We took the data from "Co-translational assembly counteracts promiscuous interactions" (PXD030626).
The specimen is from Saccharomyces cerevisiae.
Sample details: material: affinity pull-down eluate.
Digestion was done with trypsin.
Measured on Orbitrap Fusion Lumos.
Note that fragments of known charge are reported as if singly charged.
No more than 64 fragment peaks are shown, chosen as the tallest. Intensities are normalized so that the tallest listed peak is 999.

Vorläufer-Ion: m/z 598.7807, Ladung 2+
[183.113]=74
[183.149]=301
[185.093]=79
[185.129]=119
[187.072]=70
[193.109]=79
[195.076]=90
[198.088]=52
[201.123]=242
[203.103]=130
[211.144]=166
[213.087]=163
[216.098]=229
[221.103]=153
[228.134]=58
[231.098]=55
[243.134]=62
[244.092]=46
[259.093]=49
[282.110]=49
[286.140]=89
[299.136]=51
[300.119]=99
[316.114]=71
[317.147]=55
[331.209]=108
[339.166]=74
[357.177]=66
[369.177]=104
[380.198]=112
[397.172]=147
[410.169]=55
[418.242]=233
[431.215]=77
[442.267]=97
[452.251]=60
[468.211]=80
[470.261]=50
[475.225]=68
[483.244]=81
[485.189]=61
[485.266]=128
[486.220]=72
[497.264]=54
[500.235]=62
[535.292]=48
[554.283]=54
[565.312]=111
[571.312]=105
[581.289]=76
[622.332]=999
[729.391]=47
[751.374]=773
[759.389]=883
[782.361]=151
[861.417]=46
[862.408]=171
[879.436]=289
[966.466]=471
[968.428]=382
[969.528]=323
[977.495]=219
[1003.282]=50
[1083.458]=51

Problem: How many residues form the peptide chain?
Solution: A total of 11 residues.

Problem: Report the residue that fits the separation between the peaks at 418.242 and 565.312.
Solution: The observed gap, 147.070, agrees with the residue mass of phenylalanine (F), 147.068.

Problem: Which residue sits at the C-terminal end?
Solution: Residue: arginine (R).

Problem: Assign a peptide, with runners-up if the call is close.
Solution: ETSQEGFSGVR, almost certain, 99%

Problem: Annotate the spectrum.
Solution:
331.209 → y3 +GVR
418.242 → y4 +S
565.312 → y5 +F
622.332 → y6 +G
751.374 → y7 +E
879.436 → y8 +Q
966.466 → y9 +S
231.098 → b2 +ET
861.417 → y8-H2O
862.408 → y8-NH3
431.215 → y8-H2O^2+
475.225 → y9-NH3^2+
213.087 → b2-H2O
300.119 → b3-H2O
203.103 → a2
299.136 → int TSQ-H2O
317.147 → int TSQ

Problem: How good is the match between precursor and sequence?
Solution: Compared with the calculated m/z (598.7807), the error amounts to -0.1 ppm.

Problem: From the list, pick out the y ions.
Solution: y3, y4, y5, y6, y7, y8 and y9.